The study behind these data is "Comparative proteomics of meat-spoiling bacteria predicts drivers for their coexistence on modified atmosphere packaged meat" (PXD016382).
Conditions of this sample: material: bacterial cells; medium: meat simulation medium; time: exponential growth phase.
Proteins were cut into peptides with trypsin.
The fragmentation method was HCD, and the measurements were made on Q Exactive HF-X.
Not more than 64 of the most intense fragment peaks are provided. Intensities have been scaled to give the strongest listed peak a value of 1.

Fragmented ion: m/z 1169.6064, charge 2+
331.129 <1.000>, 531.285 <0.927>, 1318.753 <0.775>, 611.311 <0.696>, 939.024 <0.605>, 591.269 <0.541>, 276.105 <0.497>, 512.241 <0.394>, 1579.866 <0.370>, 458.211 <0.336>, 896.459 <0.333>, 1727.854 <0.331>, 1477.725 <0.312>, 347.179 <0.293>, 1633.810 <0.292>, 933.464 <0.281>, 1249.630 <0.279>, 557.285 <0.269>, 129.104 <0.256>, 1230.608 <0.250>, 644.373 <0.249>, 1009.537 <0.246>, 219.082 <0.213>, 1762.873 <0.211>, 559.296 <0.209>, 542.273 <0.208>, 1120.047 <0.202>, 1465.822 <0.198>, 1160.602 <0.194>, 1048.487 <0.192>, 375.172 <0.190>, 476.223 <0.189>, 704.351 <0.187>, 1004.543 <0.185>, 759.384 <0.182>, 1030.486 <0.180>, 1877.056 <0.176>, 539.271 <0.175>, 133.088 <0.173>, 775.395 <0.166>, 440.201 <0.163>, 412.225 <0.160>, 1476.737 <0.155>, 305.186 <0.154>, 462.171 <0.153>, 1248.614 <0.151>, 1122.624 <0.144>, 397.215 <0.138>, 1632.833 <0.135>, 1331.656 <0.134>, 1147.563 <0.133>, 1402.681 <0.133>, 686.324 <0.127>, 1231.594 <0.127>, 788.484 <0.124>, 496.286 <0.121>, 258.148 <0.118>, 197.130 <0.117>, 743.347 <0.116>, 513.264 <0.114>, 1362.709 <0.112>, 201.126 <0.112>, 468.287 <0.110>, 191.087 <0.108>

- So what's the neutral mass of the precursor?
  Take the m/z, subtract 1.00728, multiply what remains by 2, and you get 2337.198 Da.

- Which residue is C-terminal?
  That is lysine (K).

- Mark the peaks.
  {"305.186": "y_3 +GTK", "531.285": "y_5 +PE", "644.373": "y_6 +I", "896.459": "y_8 +HD", "1009.537": "y_9 +I", "1122.624": "y_10 +I", "1318.753": "y_12 +PV", "1465.822": "y_13 +F", "1579.866": "y_14 +N", "939.024": "y_17 2+ +PTV", "1004.543": "y_18 2+ +M", "331.129": "b_3 +TND", "462.171": "b_4 +M", "129.104": "y_1-H2O", "1160.602": "prec-H2O 2+", "397.215": "internal IPEG", "412.225": "internal PTVN", "559.296": "internal PTVNF"}

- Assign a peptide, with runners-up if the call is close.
  - TNDMPTVNFPVIIHDIPEGTK	99%

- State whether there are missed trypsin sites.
  No, none.

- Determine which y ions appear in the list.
  y3, y5, y6, y8, y9, y10, y12, y13, y14, y17 and y18.